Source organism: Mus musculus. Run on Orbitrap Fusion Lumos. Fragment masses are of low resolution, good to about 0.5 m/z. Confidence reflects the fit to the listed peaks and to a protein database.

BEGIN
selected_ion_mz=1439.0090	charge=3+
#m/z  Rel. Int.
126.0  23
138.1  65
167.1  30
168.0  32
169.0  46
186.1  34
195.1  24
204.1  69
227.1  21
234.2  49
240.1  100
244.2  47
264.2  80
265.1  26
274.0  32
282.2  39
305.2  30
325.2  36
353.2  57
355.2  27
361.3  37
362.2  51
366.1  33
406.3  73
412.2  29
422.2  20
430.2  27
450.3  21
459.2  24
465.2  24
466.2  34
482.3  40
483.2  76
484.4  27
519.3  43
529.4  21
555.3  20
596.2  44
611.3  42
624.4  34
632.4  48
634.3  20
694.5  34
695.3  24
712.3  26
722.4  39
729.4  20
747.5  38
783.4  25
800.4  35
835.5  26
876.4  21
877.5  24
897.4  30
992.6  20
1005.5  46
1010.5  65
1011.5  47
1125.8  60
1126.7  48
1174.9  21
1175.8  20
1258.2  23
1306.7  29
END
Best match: no peptide assigned
Neutral mass: 4314.005 Da